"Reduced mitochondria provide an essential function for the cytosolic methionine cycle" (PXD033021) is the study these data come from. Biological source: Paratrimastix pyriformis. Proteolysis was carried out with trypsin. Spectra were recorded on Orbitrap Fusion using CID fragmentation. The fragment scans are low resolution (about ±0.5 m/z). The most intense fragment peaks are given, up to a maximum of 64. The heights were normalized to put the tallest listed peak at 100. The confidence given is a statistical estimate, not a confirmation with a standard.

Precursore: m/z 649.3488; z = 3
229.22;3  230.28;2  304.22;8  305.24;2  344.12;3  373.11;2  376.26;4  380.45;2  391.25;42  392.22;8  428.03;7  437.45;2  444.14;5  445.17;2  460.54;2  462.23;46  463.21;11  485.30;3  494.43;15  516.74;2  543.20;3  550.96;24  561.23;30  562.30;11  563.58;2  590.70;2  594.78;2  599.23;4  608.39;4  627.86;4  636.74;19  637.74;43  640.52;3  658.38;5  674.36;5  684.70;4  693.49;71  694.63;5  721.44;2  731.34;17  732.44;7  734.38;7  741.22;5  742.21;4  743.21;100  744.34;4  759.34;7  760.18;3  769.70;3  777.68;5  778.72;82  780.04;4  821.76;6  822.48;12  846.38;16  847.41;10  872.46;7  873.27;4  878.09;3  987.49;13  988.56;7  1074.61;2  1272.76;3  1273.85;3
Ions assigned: y2+ +ER 304.22, y3+ +S 391.25, y4+ +A 462.23, y5+ +V 561.23, y6+ +L 674.36, y7+ +G 731.34, y8+ +D 846.38, y10+ +DL 1074.61, b4+ 658.38, b5+ +T 759.34, b6+ +L 872.46, b7+ +D 987.49, b7++ 494.43, b8++ +L 550.96, b9++ +D 608.39, b10+ +G 1272.76, b10++ 636.74, b11++ +L 693.49, b12++ +V 743.21, b13++ +A 778.72, y3-H2O+ 373.11, b10-H2O++ 627.86, y3+ isotope 392.22, y4+ isotope 463.21, y5+ isotope 562.30, y7+ isotope 732.44, b5+ isotope 760.18, y8+ isotope 847.41, b6+ isotope 873.27, b7+ isotope 988.56
Proposed peptide: [+229.1629]-EIDATLDLDGLVASER (confidence 0.99)
Modified residues: a TMT 6/10/11-plex tag on the N-terminus
Chemical formula: C80[13C]4H141N20[15N]O31
Theoretical neutral mass: 1945.0207 Da
Mass error: +2.0 ppm
Intensity explained: 78%
Bond coverage: 11 of 15
Source protein: Actin-binding protein F (PAPYR_115, A0ABQ8UXR4)
Observed mass: 1945.025 Da
Residues the ladder does not order: E1-A4, E15-R16